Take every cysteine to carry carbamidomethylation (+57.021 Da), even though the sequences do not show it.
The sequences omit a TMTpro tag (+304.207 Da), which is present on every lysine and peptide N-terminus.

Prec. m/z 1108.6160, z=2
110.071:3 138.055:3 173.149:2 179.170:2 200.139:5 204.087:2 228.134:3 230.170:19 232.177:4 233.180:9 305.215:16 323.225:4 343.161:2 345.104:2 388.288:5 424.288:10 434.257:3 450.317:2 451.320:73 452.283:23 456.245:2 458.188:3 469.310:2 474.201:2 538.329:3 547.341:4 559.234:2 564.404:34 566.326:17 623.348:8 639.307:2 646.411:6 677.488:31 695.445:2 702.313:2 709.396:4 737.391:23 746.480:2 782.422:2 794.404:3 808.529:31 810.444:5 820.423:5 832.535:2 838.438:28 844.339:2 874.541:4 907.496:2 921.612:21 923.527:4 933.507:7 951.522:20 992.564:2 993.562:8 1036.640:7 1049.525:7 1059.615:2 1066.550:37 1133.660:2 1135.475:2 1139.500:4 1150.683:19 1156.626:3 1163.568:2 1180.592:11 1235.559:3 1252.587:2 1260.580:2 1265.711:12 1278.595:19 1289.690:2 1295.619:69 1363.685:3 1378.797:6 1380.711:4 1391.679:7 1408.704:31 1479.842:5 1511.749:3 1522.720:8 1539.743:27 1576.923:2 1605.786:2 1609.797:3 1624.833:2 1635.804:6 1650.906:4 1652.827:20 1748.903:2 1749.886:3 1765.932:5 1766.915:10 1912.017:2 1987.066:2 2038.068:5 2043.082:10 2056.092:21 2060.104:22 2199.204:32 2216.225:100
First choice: FNGNTLDNDIMLIK
Match confidence: 0.99
Calculated mass: 2215.2168 Da
Mass error: +0.3 ppm
Cleavages seen: 13 of 13
Protein's organism: Sus scrofa
Cleavage: one end was not made by the enzyme
Residues whose order the peaks leave open: none
Ions assigned:
cleaved tag	305.22
internal LDN	343.16
internal DND	345.10
a1	424.29
y1	451.32
b1	452.28
internal LDND	458.19
internal NDIM	474.20
a2	538.33
y2	564.40
b2	566.33
b3	623.35
y3	677.49
a4	709.40
b4	737.39
y4	808.53
a5	810.44
b5-H2O	820.42
b5	838.44
y5	921.61
a6	923.53
b6-H2O	933.51
b6	951.52
y6	1036.64
b7-NH3	1049.53
b7	1066.55
y7-NH3	1133.66
y7	1150.68
b8-NH3	1163.57
b8	1180.59
y8	1265.71
b9-NH3	1278.60
b9	1295.62
y9	1378.80
a10	1380.71
b10-NH3	1391.68
b10	1408.70
y10	1479.84
a11	1511.75
b11-NH3	1522.72
b11	1539.74
a12	1624.83
b12-NH3	1635.80
y12	1650.91
b12	1652.83
prec	2216.23

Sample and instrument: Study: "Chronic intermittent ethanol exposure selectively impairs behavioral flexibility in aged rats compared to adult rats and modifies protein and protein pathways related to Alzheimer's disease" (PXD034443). Source species: Rattus norvegicus. Proteins were cut into peptides with trypsin. Instrument | Q Exactive HF.